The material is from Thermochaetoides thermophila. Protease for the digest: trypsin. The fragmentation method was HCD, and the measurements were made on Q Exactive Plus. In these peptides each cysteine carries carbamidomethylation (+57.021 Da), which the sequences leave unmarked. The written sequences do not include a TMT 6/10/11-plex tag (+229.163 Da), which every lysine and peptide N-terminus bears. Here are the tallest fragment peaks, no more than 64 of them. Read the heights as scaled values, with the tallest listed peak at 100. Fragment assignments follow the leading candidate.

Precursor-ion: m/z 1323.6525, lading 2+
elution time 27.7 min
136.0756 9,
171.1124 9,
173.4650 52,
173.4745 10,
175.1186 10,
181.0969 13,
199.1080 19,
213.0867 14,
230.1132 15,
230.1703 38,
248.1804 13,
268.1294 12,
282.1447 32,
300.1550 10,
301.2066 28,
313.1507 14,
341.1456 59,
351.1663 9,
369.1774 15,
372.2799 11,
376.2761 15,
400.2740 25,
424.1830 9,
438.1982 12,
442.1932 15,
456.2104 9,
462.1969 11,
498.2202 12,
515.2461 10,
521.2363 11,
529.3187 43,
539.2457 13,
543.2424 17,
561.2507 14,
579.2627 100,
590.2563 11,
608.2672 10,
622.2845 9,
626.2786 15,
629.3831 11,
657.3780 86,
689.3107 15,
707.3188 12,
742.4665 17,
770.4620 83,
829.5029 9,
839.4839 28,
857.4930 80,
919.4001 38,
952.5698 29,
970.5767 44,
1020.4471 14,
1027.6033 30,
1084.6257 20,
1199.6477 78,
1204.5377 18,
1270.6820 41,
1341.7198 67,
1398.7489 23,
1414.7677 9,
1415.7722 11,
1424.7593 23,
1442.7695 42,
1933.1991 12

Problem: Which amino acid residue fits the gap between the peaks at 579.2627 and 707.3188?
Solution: Observed difference: 128.0561. Matching residue: glutamine (Q). Residue mass: 128.0586.

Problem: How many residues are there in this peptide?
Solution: Peptide length = 25 residues.

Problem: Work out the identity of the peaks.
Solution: 579.2627 y6, 707.3188 y7 +Q, 919.4001 y9 +PD, 1020.4471 y10 +T, 1204.5377 y12 +PS, 301.2066 b1 +A, 400.2740 b2 +V, 529.3187 b3 +E, 657.3780 b4 +Q, 770.4620 b5 +L, 857.4930 b6 +S, 970.5767 b7 +L, 1027.6033 b8 +G, 1084.6257 b9 +G, 1199.6477 b10 +D, 1270.6820 b11 +A, 1341.7198 b12 +A, 1442.7695 b13 +T, 561.2507 y6-H2O, 689.3107 y7-H2O, 839.4839 b6-H2O, 952.5698 b7-H2O, 1424.7593 b13-H2O, 372.2799 a2, 629.3831 a4, 742.4665 a5, 829.5029 a6, 1414.7677 a13, 171.1124 internal LG, 181.0969 internal TP-H2O, 199.1080 internal TP, 213.0867 internal PD, 282.1447 internal PTT-H2O, 300.1550 internal PTT, 341.1456 internal PDQ, 438.1982 internal PDQP, 442.1932 internal TPDQ, 498.2202 internal PSTPD, 539.2457 internal PDQPT, 626.2786 internal PSTPDQ, 230.1703 cleaved tag, 1415.7722 a13 13C

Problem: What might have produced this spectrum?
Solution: AVEQLSLGGDAATPSTPDQPTTSSS (very strong)

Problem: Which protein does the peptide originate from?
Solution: KOW domain-containing protein (CTHT_0013660, G0S1H9, Chaetomium thermophilum), residues 389 to 413.

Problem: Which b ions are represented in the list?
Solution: b1, b2, b3, b4, b5, b6, b7, b8, b9, b10, b11, b12 and b13.

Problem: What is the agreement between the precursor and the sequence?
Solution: Referenced to the computed m/z of 1323.6508, the error is +1.3 ppm.

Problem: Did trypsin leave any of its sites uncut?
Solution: None.